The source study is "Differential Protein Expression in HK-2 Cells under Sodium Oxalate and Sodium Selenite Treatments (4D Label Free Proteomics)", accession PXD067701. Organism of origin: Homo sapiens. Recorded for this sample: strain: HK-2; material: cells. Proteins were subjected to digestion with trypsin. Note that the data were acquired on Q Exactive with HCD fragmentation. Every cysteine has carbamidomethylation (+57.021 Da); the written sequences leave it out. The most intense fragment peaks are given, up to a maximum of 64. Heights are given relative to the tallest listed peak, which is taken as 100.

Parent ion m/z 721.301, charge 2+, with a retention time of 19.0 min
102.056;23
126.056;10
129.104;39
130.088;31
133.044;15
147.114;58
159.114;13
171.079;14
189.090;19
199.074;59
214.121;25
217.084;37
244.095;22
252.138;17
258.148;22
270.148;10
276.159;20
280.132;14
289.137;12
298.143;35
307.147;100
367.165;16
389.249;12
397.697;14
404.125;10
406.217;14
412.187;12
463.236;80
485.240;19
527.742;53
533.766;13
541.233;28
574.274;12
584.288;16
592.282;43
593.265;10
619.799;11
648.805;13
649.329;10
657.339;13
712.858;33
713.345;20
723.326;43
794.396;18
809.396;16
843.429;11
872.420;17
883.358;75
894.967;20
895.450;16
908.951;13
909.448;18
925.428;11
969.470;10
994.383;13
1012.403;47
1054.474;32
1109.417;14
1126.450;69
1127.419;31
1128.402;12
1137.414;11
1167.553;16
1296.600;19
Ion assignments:
102.056  a1
129.104  y1-H2O
130.088  y1-NH3
133.044  imm. C(cam)
147.114  y1
189.090  a2
199.074  b2-H2O
214.121  internal VN
217.084  b2
244.095  internal NE
289.137  y2-H2O
298.143  b3-H2O
307.147  y2
404.125  internal NEC
406.217  y3
412.187  b4-H2O
463.236  y4
541.233  b5-H2O
574.274  y5-H2O
592.282  y5
723.326  y6
883.358  y7
994.383  y8-H2O
1012.403  y8
1109.417  y9-NH3
1126.450  y9
Best match: ESVNECMEGVCK
How sure: almost certain
Modified residues: only the fixed ones; Explained intensity: 59%; Bonds covered: 10 of 11; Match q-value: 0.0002; Taxon: Homo sapiens; Specificity: one end was not made by the enzyme